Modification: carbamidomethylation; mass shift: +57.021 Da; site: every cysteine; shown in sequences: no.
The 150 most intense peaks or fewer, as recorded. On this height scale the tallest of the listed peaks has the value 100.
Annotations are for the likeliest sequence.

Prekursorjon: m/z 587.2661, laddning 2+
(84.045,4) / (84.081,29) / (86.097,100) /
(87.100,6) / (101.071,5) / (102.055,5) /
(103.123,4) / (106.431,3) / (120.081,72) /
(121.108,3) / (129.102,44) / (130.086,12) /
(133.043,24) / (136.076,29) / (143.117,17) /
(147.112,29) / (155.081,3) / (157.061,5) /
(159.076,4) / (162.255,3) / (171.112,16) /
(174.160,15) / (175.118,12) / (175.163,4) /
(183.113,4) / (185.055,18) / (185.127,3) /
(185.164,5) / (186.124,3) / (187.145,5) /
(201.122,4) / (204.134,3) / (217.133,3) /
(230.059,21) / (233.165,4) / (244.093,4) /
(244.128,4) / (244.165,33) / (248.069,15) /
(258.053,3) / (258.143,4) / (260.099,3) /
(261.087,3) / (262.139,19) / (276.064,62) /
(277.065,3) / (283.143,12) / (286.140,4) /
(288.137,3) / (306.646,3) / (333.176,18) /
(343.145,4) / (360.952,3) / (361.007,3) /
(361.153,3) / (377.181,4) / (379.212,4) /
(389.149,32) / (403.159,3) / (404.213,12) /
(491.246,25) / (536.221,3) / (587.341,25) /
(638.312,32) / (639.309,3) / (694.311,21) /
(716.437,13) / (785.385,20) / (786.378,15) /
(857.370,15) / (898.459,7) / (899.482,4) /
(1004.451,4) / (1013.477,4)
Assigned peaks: y1 +K = 147.11 | y2 +D = 262.14 | y3 +A = 333.18 | y4 +A = 404.21 | y5 +S = 491.25 | y6 +F = 638.31 | y7 +F = 785.39 | y8 +I = 898.46 | y9 +D = 1013.48 | b2 +CD = 276.06 | b3 +I = 389.15 | b4 +F = 536.22 | y1-H2O = 129.10 | y1-NH3 = 130.09 | y2-H2O = 244.13 | b2-H2O = 258.05 | a1 = 133.04 | a2 = 248.07 | a3 = 361.15 | int(SA) = 159.08 | int(FSAA) = 377.18 | imm. K-NH3 = 84.08 | imm. L/I = 86.10 | imm. F = 120.08 | imm. L/I iso1 = 87.10 | b2 iso1 = 277.07 | y6 iso1 = 639.31
Matches:
1) CDIFFSAADK | uncertain, 50%
2) CDLFFSAADK | uncertain, 50%
Observed mass: 1172.518 Da

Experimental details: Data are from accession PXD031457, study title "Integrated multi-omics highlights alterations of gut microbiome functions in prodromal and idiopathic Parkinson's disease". Sample details: organism: human gut metagenome; material: feces; clinical group: idiopathic REM sleep behaviour disorder. Digest: trypsin. Mass spectrometer used: Q Exactive HF.